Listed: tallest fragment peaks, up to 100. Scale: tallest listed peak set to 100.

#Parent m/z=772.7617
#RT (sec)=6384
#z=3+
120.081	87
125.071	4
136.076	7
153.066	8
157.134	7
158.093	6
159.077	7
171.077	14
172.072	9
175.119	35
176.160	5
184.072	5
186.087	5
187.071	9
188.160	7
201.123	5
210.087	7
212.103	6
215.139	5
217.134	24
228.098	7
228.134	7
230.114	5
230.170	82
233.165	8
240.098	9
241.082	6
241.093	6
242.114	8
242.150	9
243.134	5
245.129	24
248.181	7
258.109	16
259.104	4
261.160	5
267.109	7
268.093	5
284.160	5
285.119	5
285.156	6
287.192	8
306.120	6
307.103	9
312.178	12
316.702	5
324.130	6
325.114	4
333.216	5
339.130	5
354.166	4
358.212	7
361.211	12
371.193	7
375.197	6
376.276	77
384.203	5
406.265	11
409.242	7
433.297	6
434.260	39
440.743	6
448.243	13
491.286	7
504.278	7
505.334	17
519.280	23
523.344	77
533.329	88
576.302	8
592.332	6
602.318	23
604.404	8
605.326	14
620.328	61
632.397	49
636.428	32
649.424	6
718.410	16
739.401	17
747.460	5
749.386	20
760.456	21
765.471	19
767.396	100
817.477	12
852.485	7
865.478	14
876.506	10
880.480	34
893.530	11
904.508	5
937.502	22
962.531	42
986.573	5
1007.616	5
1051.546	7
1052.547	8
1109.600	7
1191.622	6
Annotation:
- 120.081: imm F
- 159.077: int(SA)
- 172.072: int(GN)
- 215.139: int(EL-CO)
- 230.114: int(QE-CO)
- 230.170: intact tag
- 233.165: int(FI-CO)
- 240.098: int(QE-H2O)
- 241.093: int(GNS-H2O)
- 242.150: int(IQ)
- 243.134: int(EL)
- 258.109: int(QE)
- 259.104: int(GNS)
- 261.160: int(FI)
- 285.156: int(IGN)
- 333.216: a1
- 361.211: b1
- 371.193: int(IQE)
- 376.276: y1
- 448.243: b2
- 491.286: a3
- 505.334: y2-H2O
- 519.280: b3
- 523.344: y2
- 592.332: a4
- 602.318: b4-H2O
- 620.328: b4
- 636.428: y3
- 739.401: a5
- 747.460: y4-H2O
- 749.386: b5-H2O
- 765.471: y4
- 767.396: b5
- 852.485: a6
- 876.506: y5-NH3
- 880.480: b6
- 893.530: y5
- 937.502: b7
- 1051.546: b8
- 1052.547: b8 iso1
Peptide: (tmt)-MSATFIGNSTAIQELFK(tmt)
Est. probability: 0.95
Modified residues: a TMT 6/10/11-plex tag on the N-terminus and a TMT 6/10/11-plex tag on K17
Theoretical neutral mass: 2315.2601 Da
Explained intensity: 56%
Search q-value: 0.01
Residues the ladder does not order: S9-I12

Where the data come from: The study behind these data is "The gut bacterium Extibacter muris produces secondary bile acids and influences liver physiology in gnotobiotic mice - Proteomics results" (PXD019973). Taxonomy: Mus musculus. Experimental condition: material: liver. The proteins had been digested by trypsin. Measured on Q Exactive HF.